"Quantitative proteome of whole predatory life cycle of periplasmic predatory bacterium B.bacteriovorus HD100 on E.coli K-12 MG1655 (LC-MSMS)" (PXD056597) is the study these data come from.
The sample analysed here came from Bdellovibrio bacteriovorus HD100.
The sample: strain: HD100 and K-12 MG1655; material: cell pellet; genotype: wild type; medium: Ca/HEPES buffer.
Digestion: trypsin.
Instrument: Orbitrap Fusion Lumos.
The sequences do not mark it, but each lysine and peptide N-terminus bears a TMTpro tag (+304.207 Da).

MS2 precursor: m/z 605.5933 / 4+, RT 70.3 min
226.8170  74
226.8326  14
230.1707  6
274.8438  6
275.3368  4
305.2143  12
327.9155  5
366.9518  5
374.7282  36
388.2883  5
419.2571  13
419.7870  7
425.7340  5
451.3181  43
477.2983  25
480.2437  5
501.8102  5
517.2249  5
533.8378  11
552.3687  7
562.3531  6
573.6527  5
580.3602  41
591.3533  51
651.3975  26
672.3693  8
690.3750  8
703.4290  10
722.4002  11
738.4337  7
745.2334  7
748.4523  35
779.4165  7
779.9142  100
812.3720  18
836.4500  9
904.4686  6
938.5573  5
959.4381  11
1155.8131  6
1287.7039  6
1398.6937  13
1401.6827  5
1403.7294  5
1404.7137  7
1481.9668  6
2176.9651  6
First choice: TKDLDFDDLPAEK
Confidence: 0.99
Runners-up: none
Formula: C90[13C]21H178N18[15N]6O34; Precursor mass error: -0.9 ppm; Intensity explained: 57%; Bond coverage: 10 of 12; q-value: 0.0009; Protein: Lipoprotein (Bd1205, Q6MNN9); Location: 21-33; Protein's organism: Bdellovibrio bacteriovorus; Precursor neutral mass: 2418.344 Da; Order not shown by the fragments: T1-K2, F6-D7
Assigned peaks: 305.2143 tag ion, 374.7282 y4^2, 419.7870 b2^2, 451.3181 y1, 477.2983 b3^2, 533.8378 b4^2, 562.3531 y2-H2O, 580.3602 y2, 591.3533 b5^2, 651.3975 y3, 722.4002 b7^2, 748.4523 y4, 779.9142 b8^2, 836.4500 b9^2